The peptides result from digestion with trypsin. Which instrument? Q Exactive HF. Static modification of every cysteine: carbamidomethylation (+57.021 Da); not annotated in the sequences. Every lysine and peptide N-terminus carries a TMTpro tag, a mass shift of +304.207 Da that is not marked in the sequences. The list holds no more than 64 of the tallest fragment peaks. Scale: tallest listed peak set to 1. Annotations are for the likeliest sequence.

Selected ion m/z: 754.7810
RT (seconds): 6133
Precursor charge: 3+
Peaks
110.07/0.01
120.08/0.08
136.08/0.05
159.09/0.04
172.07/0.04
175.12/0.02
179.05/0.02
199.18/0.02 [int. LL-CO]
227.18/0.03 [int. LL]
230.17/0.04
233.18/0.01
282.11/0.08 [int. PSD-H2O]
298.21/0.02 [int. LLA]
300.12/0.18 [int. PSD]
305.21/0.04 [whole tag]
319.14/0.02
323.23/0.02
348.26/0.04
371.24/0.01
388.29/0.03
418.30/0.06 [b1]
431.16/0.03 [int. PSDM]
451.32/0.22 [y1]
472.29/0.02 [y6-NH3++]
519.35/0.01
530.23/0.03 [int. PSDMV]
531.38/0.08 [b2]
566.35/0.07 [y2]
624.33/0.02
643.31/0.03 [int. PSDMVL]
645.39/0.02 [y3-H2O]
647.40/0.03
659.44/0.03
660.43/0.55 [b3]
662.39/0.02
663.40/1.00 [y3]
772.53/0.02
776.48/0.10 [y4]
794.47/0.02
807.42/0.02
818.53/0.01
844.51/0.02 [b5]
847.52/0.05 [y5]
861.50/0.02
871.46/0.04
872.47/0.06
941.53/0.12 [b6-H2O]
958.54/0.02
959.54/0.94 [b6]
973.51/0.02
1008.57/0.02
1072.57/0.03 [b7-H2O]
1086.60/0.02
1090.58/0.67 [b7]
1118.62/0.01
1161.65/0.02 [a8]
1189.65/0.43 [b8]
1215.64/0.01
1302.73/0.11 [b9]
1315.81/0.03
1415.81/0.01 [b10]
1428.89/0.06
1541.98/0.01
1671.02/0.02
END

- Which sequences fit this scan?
  LLEPSDMVLLAIPDK [99%]